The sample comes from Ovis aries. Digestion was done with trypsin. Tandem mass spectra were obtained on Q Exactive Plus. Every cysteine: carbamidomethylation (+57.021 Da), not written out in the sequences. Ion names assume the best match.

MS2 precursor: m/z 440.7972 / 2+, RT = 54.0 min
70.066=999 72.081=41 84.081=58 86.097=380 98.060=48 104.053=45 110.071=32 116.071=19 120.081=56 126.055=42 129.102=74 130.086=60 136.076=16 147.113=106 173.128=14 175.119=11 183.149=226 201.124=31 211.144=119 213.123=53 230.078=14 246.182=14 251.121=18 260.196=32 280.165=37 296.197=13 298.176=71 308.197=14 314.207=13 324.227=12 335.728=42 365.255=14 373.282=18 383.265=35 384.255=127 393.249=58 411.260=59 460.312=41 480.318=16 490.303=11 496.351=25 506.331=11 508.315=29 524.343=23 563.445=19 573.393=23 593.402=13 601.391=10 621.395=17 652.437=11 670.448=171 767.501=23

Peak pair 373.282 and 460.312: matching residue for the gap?
The match is serine (S): gap 87.030, residue mass 87.032.

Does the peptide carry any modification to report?
The answer is no.

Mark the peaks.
{"y1": 147.113, "y2": 260.196, "y3": 373.282, "y4": 460.312, "y5": 573.393, "y6": 670.448, "y6²⁺": 335.728, "y7": 767.501, "y7²⁺": 384.255, "b2": 211.144, "b3": 308.197, "b5": 508.315, "b6": 621.395, "y1-H2O": 129.102, "y1-NH3": 130.086, "y6-H2O": 652.437, "b5-H2O": 490.303, "a2": 183.149, "a5": 480.318, "a6": 593.402, "LS-CO internal": 173.128, "LS internal": 201.124, "PLS-H2O internal": 280.165, "LSL-H2O internal": 296.197, "PLS internal": 298.176, "LSL internal": 314.207, "PLSL internal": 411.260, "PLSLL internal": 524.343, "immonium P": 70.066, "immonium K-NH3": 84.081, "immonium L/I": 86.097}

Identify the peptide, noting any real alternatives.
LPPLSLLK
Chance of being right: 99%
Also possible: none found

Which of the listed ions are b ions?
b2, b3, b5 and b6.

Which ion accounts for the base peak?
Identity of m/z 70.066: immonium P - the immonium ion of proline.